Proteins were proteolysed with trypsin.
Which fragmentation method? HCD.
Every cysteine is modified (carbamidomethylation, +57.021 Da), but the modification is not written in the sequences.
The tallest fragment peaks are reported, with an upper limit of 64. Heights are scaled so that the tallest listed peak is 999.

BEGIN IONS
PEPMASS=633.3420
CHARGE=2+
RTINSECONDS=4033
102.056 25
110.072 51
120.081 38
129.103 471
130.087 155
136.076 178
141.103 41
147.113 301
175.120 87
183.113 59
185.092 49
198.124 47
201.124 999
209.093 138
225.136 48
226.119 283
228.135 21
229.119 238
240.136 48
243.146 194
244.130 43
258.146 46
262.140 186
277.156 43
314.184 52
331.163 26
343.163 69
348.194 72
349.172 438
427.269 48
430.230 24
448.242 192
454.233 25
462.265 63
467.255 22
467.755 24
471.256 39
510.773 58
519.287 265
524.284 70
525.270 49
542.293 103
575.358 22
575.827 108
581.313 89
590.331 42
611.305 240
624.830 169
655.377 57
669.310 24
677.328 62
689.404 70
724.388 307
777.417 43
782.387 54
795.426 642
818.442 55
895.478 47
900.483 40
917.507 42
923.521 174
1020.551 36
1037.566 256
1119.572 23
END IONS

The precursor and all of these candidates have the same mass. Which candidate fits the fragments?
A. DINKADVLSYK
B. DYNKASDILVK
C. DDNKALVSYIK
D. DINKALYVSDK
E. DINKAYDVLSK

D, peptide DINKALYVSDK. The number of matched b and y ions is 13 for A, 3 for B, 3 for C, 20 for D and 13 for E.

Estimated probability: 99%
Identified fragments: y1-H2O 129.10, y1-NH3 130.09, immonium Y 136.08, y1 147.11, a2 201.12, IN internal 228.14, b2 229.12, NK internal 243.15, y2-H2O 244.13, y2 262.14, LY internal 277.16, NKA internal 314.18, y3-H2O 331.16, b3 343.16, ALY internal 348.19, y3 349.17, INKA internal 427.27, y4-H2O 430.23, y4 448.24, b4-NH3 454.23, y8++ 462.27, b4 471.26, y9-NH3++ 510.77, y9++ 519.29, b5-H2O 524.28, b5-NH3 525.27, b5 542.29, y10++ 575.83, y5 611.31, precursor-NH3++ 624.83, b6 655.38, y6 724.39, y7-H2O 777.42, y7 795.43, b7 818.44, b8-NH3 900.48, b8 917.51, y8 923.52, y9 1037.57, b10 1119.57